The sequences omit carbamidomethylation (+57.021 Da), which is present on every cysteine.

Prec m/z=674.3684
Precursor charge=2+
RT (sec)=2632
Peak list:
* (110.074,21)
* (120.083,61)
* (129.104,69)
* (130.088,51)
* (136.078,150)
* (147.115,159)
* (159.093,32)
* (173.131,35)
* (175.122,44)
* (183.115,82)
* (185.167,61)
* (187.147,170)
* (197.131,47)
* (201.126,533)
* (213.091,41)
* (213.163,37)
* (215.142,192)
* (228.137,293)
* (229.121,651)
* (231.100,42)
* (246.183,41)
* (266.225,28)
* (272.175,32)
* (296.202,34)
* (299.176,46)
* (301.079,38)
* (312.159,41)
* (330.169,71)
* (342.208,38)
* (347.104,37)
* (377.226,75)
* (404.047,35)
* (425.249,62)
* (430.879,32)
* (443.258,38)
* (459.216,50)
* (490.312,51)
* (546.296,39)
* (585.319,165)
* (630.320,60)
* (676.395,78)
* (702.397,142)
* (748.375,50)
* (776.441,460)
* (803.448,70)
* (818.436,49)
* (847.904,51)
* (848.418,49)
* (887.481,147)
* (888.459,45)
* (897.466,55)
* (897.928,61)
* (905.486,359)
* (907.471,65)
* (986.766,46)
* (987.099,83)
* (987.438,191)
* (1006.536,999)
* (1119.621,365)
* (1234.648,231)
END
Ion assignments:
- 147.115: y1
- 246.183: y2
- 377.226: y3
- 490.312: y4
- 776.441: y7
- 905.486: y8
- 1006.536: y9
- 1119.621: y10
- 1234.648: y11
- 229.121: b2
- 342.208: b3
- 443.258: b4
- 129.104: y1-H2O
- 130.088: y1-NH3
- 887.481: y8-H2O
- 888.459: y8-NH3
- 425.249: b4-H2O
- 201.126: a2
- 187.147: int. IT-CO
- 197.131: int. IT-H2O
- 213.091: int. TE-H2O
- 215.142: int. IT
- 231.100: int. TE
- 299.176: int. GQL
- 312.159: int. N[+0.9840]IT-H2O
- 330.169: int. N[+0.9840]IT
- 459.216: int. N[+0.9840]ITE
Best candidate: IN[+0.9840]ITETGQLMVK (confidence 0.99)
Theoretical neutral mass: 1346.7116 Da; Explained intensity: 69%; Species: Homo sapiens; Observed mass: 1346.722 Da; Stretches of unproven order: T6-Q8

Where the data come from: Sampled organism(s): Homo sapiens. The proteins underwent trypsin digestion. Fragmentation: HCD.